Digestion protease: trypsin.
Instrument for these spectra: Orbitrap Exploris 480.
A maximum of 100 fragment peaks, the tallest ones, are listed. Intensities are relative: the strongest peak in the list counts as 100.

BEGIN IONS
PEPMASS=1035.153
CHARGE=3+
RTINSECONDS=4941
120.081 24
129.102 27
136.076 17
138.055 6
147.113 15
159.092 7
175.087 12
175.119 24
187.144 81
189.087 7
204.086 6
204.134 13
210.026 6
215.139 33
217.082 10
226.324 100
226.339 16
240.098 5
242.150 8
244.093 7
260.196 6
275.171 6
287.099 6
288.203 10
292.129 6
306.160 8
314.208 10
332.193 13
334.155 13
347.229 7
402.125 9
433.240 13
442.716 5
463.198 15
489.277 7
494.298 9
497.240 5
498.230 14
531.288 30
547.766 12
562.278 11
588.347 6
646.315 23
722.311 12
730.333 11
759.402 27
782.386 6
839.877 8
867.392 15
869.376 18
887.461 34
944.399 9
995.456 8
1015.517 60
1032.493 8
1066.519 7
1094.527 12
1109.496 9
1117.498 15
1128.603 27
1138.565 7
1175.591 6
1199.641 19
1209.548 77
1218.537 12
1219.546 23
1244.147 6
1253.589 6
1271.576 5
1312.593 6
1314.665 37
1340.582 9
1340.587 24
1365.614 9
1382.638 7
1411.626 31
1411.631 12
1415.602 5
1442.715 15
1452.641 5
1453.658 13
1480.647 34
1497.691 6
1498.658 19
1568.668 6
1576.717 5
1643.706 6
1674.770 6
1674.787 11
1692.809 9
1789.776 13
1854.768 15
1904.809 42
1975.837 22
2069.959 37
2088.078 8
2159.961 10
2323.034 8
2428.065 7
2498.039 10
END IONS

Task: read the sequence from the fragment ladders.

The 3+ precursor ion, m/z 1035.153, has neutral mass 3102.437 Da.

y series, C-terminal end first, starting from the mass of water plus a proton (19.018):
y1 175.119: +156.101 = R
y2 288.203: +113.084 = L/I
y4 531.288: +243.085 = possibly D + Q, or E + N, or G + W (order not shown)
y5 646.315: +115.027 = D
y6 759.402: +113.087 = L/I
y7 887.461: +128.059 = Q
y8 1015.517: +128.056 = Q
y9 1128.603: +113.086 = L/I
y10 1199.641: +71.038 = A
y11 1314.665: +115.024 = D
y12 1442.715: +128.050 = Q
y14 1692.809: +250.094 = possibly S + Y (order not shown)
Between the last y ion and the whole peptide (MH+): 1410.64 = an unassigned stretch

b series, N-terminal residue first, counted from a proton (1.007):
b2 217.082: +216.075 = possibly D + T, or E + S (order not shown)
b ion 730.333: +513.251 = an unassigned stretch
b ion 867.392: +137.059 = H
b ion 995.456: +128.064 = Q
b ion 1094.527: +99.071 = V
b ion 1209.548: +115.021 = D
b ion 1340.587: +131.039 = M
b ion 1411.626: +71.039 = A
b ion 1498.658: +87.032 = S
b ion 1789.776: +291.118 = possibly Q + Y (order not shown)
b ion 1904.809: +115.033 = D
b ion 1975.837: +71.028 = A

The complement of y 1442.715 lies 163.08 from b 1498.658: Y

The steps fix [gap 216.075][gap 513.251]HQVDMASYQDALQQLD[gap 243.085]LR, where a mass stands for residues that they leave open. Leu and Ile weigh the same, so both are written L.

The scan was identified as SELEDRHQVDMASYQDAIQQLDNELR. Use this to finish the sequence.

Gap 216.075 -> SE (216.075)
Gap 513.251 -> LEDR (513.255)
Gap 243.085 -> NE (243.086)
Its calculated mass is 3102.431 Da, and the precursor gives 3102.437.

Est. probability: 0.99
Explained peaks:
1209.548  b10
1015.517  y8
1904.809  b16
1314.665  y11
887.461  y7
1480.647  b13-H2O
1411.626  b12
531.288  y4
759.402  y6
1128.603  y9
175.119  y1
1340.587  b11
646.315  y5
1975.837  b17
1498.658  b13
1199.641  y10
136.076  immonium Y
1442.715  y12
867.392  b7
498.230  b8++
1789.776  b15
1094.527  b9
547.766  b9++
1674.787  y14-H2O
730.333  b6
217.082  b2
288.203  y2
1692.809  y14
944.399  b16-NH3++
242.150  int(IQ)
995.456  b8
189.087  a2
244.093  int(QD)
1312.593  a11
292.129  int(YQ)
1643.706  b14-H2O